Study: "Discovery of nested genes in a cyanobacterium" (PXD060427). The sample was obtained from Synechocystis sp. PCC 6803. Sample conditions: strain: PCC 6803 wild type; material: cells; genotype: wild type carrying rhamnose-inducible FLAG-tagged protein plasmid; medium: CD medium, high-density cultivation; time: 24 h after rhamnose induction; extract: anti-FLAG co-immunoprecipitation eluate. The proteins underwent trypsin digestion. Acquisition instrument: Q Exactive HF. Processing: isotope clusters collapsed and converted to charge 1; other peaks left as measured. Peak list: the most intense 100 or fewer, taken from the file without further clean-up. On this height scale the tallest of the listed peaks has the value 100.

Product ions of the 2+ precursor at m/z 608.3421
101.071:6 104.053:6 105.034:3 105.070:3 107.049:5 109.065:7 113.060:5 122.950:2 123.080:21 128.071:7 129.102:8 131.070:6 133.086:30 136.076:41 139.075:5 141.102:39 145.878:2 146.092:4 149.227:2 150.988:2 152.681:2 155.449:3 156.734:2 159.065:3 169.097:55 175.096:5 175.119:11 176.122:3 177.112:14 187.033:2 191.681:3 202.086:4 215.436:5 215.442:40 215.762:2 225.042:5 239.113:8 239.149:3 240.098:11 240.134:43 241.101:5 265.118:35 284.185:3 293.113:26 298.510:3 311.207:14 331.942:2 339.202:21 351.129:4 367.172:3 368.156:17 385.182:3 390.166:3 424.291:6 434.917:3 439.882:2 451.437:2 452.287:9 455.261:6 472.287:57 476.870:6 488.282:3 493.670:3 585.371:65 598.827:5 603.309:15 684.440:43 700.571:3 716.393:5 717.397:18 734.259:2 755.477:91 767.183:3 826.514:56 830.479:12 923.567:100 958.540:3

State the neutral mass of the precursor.
1214.670 Da, from (m/z − 1.00728) × 2.

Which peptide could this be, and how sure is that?
YEPAAVLPVTR [almost certain]

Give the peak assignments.
923.57 = y9; 755.48 = y7; 585.37 = y5; 472.29 = y4; 826.51 = y8; 169.10 = internal-PA; 684.44 = y6; 240.13 = internal-PAA; 136.08 = imm(Y); 141.10 = internal-PA-CO; 265.12 = a2; 293.11 = b2; 339.20 = internal-PAAV; 175.12 = y1; 452.29 = internal-PAAVL; 455.26 = y4-NH3; 390.17 = b3; 176.12 = y1 isotope; 284.19 = y5-H2O^2

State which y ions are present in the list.
y1, y4, y5, y6, y7, y8 and y9.

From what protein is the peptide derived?
Ssl0242 protein (ssl0242, P74470), residues 12 to 22.

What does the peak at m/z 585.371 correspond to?
What appears at m/z 585.371 is y5, namely the last 5 residues (LPVTR), charge 1+.